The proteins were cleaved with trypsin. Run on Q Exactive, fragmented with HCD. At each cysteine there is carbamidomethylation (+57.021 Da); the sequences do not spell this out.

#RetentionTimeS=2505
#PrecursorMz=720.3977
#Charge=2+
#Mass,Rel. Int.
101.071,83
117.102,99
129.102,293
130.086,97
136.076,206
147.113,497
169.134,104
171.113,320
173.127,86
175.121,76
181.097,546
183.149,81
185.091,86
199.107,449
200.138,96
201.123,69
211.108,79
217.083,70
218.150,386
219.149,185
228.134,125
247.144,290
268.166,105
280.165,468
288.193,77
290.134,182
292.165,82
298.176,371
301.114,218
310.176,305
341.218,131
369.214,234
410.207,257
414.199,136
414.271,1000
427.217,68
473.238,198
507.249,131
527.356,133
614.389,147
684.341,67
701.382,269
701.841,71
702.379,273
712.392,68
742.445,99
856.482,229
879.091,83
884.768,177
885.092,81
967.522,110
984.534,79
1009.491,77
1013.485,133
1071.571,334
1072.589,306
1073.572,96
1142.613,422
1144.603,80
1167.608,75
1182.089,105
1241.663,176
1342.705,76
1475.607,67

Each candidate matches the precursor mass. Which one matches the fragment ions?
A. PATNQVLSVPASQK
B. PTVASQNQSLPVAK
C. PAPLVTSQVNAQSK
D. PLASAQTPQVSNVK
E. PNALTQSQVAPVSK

B - PTVASQNQSLPVAK. Counting the matched b and y ions gives 1 for A, 13 for B, 1 for C, 3 for D and 1 for E.

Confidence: confident, 99%
Fragment ions: 147.113 -> y1; 218.150 -> y2; 414.271 -> y4; 527.356 -> y5; 614.389 -> y6; 742.445 -> y7; 856.482 -> y8; 984.534 -> y9; 1071.571 -> y10; 1142.613 -> y11; 199.107 -> b2; 298.176 -> b3; 369.214 -> b4; 129.102 -> y1-H2O; 130.086 -> y1-NH3; 200.138 -> y2-H2O; 201.123 -> y2-NH3; 967.522 -> y9-NH3; 181.097 -> b2-H2O; 280.165 -> b3-H2O; 1009.491 -> b10-NH3; 171.113 -> a2; 341.218 -> a4; 268.166 -> internal PVA; 101.071 -> Imm-Q